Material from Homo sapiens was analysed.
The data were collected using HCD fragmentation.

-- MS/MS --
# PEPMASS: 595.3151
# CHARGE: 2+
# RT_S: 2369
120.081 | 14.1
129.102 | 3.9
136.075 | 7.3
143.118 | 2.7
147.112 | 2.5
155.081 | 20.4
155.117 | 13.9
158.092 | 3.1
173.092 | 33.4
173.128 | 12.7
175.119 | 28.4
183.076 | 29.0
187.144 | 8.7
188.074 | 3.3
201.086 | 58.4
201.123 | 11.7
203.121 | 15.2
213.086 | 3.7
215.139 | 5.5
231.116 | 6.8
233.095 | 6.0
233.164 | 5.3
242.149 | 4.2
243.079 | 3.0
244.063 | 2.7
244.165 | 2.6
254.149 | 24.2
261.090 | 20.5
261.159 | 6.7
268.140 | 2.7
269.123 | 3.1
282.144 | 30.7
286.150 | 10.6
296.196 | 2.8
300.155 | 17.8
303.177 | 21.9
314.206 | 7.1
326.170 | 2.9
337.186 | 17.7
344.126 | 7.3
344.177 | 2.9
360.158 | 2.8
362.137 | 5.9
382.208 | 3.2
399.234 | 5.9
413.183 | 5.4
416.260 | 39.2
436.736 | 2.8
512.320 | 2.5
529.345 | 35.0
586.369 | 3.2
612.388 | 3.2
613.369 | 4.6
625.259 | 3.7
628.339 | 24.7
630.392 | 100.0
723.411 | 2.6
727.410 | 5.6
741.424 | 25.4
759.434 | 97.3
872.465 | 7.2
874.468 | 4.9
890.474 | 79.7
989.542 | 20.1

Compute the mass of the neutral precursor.
1188.616 Da, calculated as (m/z − 1.00728) × 2.

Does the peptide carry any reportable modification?
Yes, the following: deamidation on Q1.

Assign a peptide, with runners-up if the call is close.
  Q(+0.98)AVMETLLQR (secure)

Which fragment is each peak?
{"158.09": "y1-17", "173.09": "a2", "175.12": "y1", "183.08": "b2-18", "187.14": "internal TL-28", "201.09": "b2", "203.12": "internal VM-28", "215.14": "internal TL", "231.12": "internal VM", "233.10": "internal ME-28", "242.15": "internal LQ", "243.08": "internal ME-18", "261.09": "internal ME", "282.14": "b3-18", "286.15": "y2-17", "300.16": "b3", "303.18": "y2", "344.13": "internal MET-18", "360.16": "internal VME", "362.14": "internal MET", "399.23": "y3-17", "413.18": "b4-18", "416.26": "y3", "436.74": "y7-18^2", "512.32": "y4-17", "529.35": "y4", "613.37": "y5-17", "630.39": "y5", "741.42": "y6-18", "759.43": "y6", "872.47": "y7-18", "890.47": "y7", "989.54": "y8"}

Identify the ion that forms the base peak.
That peak, m/z 630.392, is y5: the last 5 residues (TLLQR), charge 1+.